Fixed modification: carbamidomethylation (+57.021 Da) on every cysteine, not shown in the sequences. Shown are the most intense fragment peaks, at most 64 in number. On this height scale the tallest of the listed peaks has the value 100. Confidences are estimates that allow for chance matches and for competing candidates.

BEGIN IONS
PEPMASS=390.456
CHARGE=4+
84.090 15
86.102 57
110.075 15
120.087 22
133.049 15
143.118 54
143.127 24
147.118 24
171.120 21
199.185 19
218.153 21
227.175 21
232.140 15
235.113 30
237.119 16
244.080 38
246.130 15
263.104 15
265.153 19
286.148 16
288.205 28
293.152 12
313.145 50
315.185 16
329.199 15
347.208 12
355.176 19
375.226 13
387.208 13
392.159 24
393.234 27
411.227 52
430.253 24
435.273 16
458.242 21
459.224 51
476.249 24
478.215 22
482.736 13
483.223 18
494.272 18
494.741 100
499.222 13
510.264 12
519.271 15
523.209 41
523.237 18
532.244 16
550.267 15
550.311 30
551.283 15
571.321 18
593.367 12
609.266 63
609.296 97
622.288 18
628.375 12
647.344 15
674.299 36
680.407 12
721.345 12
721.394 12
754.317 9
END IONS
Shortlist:
#1 LLACIASRPGQCGR	fairly confident, 90%
PTMs: only the fixed ones | Share of listed intensity explained: 19% | Backbone bonds with an ion: 6 of 13 | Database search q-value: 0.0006 | From protein: Small ribosomal subunit protein eS8 (RPS8, P62241) | Observed mass: 1557.795 Da | Order not shown by the fragments: A3-C4, S7-R8, P9-C12, G13-R14
Matched peaks:
227.175	b2
232.140	y2
458.242	b4
459.224	y8++
494.741	y9++
551.283	y10++
571.321	b5
622.288	y11-H2O++
674.299	y6

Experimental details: Material from Homo sapiens was analysed. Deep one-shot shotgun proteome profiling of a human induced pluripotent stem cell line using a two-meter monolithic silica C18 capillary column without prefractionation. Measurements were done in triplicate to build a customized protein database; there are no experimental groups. The sample: strain: induced pluripotent stem cell line 606A1, passage 46; material: cell lysate. Protein cleavage by trypsin. Measurements were performed with TripleTOF 5600 as the instrument.